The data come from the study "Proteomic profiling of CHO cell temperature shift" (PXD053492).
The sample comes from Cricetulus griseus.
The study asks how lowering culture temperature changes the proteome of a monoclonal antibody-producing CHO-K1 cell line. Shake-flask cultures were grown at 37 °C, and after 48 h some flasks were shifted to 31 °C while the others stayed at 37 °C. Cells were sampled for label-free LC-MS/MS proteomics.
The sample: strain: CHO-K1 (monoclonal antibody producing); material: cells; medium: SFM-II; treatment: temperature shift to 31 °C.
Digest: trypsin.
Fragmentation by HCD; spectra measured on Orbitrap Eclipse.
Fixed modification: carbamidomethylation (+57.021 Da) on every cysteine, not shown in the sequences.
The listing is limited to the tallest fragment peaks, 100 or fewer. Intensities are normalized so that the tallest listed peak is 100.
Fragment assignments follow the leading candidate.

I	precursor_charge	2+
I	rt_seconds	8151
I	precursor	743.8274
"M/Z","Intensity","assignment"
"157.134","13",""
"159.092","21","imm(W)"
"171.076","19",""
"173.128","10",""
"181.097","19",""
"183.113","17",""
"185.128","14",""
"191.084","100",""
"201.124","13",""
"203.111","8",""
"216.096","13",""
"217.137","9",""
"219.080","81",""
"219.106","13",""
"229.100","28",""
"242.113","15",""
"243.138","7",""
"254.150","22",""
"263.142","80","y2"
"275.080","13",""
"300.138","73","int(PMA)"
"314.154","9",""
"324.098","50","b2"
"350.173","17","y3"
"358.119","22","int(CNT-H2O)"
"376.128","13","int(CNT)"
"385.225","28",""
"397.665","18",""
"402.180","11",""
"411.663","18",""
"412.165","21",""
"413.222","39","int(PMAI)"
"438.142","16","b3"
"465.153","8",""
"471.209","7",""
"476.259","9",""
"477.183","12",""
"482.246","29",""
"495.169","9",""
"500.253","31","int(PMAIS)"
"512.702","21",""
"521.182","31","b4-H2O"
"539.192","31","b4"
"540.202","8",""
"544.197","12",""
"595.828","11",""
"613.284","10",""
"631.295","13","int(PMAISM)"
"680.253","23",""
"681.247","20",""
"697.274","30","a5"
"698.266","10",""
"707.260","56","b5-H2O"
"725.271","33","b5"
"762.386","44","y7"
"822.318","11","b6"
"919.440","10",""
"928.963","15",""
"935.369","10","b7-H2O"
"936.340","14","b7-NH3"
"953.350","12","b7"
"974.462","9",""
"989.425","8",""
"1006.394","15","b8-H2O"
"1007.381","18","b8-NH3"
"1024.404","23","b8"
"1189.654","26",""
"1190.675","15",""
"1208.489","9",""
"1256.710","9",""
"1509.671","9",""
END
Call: YCNTWPMAISML [very strong, 99%]
Modifications: only the fixed ones
Molecular formula: C66H99N15O18S3
Mass error: -3.5 ppm
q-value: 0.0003
Protein: Sorbitol dehydrogenase (Sord, G3H0S4)
Residues: 300-311
Species: Cricetulus griseus
Specificity: one end was not made by the enzyme